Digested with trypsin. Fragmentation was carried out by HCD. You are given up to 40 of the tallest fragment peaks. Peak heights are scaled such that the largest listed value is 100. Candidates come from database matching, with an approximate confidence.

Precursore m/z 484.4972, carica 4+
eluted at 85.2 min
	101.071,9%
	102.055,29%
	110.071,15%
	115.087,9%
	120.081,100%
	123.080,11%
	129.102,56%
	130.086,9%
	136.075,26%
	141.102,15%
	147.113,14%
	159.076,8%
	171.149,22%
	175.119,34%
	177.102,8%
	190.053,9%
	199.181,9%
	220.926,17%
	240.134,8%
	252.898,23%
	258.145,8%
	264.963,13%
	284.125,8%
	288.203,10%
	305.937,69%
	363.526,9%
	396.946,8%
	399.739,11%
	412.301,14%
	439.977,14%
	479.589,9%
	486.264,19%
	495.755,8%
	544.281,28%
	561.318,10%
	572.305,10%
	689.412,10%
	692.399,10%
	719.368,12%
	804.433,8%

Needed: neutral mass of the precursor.
The calculation (m/z − 1.00728) × 4 returns 1933.960 Da.

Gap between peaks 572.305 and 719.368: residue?
The peaks are 147.063 apart, matching phenylalanine (F) with residue mass 147.068.

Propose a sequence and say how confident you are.
* KGTVEGFEPADN[+0.9840]KC[+57.0215]LLR, 99%

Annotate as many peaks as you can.
175.12 (y(1)) | 288.20 (y(2)) | 561.32 (y(4)) | 689.41 (y(5)) | 804.43 (y(6)) | 495.76 (y(8)^2+) | 544.28 (y(9)^2+) | 258.15 (b(5)^2+) | 572.31 (b(6)) | 719.37 (b(7)) | 284.13 (int PAD) | 102.06 (E immonium) | 120.08 (F immonium)

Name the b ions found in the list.
b5, b6 and b7.

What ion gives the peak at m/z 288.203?
m/z 288.203 is labelled y(2), which refers to the last 2 residues (LR), charge 1+.

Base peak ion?
m/z 120.081 represents F immonium, namely the immonium ion of phenylalanine.